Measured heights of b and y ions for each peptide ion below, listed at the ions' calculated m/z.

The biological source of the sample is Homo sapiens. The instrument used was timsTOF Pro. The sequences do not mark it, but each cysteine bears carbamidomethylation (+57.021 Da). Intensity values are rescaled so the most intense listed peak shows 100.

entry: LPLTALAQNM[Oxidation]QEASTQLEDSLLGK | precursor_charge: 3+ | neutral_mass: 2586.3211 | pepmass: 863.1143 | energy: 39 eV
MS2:
204.134; 21 y2
317.218; 57 y3
430.302; 56 y4
496.313; 64 b5
501.777; 100 y9 2+
517.334; 41 y5
609.397; 61 b6
632.361; 47 y6
680.434; 72 b7
761.404; 80 y7
808.493; 67 b8
874.488; 58 y8
922.536; 26 b9
1002.547; 50 y9
1069.571; 35 b10
1103.594; 58 y10
1190.626; 22 y11
1197.630; 40 b11
1261.663; 40 y12
1326.672; 12 b12
1390.706; 20 y13

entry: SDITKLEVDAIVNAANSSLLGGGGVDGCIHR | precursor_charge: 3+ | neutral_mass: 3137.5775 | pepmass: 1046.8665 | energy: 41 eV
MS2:
428.708; 81 y7 2+
514.241; 55 y10 2+
536.780; 100 b10 2+
545.293; 26 b5
642.314; 48 y5
658.377; 28 b6
757.341; 10 y6
787.420; 34 b7
886.488; 51 b8
1072.552; 62 b10
1084.495; 11 y11
1085.073; 37 b22 2+
1241.111; 38 y25 2+

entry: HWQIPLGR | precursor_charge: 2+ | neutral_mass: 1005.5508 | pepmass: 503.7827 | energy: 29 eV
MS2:
324.146; 59 b2
442.277; 39 y4
452.204; 18 b3
555.361; 50 y5
565.288; 21 b4
662.341; 21 b5
683.420; 78 y6
775.425; 15 b6
869.499; 100 y7

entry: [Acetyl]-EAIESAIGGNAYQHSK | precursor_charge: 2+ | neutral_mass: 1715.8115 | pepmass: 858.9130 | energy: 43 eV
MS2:
234.145; 57 y2
243.098; 51 b2
356.182; 71 b3
371.204; 42 y3
485.224; 100 b4
499.262; 22 y4
572.256; 48 b5
643.293; 39 b6
662.326; 32 y5
733.363; 47 y6
756.377; 45 b7
813.399; 31 b8
847.406; 30 y7
904.427; 34 y8
961.449; 76 y9
1074.533; 50 y10
1145.570; 21 y11
1232.602; 16 y12
1361.644; 28 y13